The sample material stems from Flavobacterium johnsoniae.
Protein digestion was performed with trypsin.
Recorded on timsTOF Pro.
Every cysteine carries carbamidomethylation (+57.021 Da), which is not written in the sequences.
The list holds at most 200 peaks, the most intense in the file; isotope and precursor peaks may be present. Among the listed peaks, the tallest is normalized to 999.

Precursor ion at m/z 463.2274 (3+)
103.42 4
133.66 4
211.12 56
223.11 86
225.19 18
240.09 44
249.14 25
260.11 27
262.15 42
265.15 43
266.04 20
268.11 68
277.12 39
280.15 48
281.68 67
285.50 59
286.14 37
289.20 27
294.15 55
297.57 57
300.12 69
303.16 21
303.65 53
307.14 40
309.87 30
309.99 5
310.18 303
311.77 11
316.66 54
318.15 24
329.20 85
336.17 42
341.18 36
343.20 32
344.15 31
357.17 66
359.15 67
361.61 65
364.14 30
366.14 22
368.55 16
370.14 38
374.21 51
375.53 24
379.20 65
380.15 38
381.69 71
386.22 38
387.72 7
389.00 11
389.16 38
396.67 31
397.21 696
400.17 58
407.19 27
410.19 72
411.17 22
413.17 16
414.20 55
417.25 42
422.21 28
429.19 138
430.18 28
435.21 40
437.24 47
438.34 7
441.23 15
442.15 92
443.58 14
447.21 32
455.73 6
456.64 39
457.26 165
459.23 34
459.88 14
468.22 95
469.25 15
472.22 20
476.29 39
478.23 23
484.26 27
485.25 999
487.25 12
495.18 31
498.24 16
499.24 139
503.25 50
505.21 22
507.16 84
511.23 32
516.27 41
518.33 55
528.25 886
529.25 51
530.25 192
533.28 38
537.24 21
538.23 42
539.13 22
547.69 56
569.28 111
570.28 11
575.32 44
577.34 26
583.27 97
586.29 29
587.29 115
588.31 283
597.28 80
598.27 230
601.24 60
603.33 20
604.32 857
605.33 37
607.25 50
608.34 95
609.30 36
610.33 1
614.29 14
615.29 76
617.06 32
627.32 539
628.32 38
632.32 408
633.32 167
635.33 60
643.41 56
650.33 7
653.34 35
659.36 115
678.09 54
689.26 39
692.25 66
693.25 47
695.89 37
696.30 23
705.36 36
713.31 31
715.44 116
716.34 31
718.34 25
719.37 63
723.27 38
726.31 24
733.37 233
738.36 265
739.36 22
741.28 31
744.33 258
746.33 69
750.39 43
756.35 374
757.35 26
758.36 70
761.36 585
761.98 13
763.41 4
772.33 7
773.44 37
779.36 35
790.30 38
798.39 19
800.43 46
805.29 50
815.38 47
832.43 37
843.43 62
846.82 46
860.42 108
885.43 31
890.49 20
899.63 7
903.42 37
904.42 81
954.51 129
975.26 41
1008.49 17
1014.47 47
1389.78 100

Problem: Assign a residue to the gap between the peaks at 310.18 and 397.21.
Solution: Subtraction gives 87.03, which matches the residue mass of serine (S) (87.03).

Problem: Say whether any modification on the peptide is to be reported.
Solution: None to report.

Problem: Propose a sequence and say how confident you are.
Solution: AREQFEVMSYK
Match probability: 0.99
Competing matches: -

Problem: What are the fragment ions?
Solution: y_2+ +YK (310.18), y_3+ +S (397.21), y_4+ +M (528.25), y_5+ +V (627.32), y_6+ +E (756.35), y_7+ +F (903.42), b_4+ (485.25), b_5+ +F (632.32), b_5++ (316.66), b_6+ +E (761.36), b_7+ +V (860.42), y_3-H2O+ (379.20), y_5-H2O+ (609.30), y_6-H2O+ (738.36), y_7-H2O+ (885.43), y_8-NH3+ (1014.47), b_2-NH3+ (211.12), b_4-NH3+ (468.22), b_5-NH3+ (615.29), b_6-NH3+ (744.33), a_3+ (329.20), a_4+ (457.26), a_5+ (604.32), a_6+ (733.37), int(VMS) (318.15), y_4+ isotope (529.25), a_5+ isotope (605.33), y_5+ isotope (628.32), b_5+ isotope (633.32), y_6-H2O+ isotope (739.36), y_6+ isotope (757.35)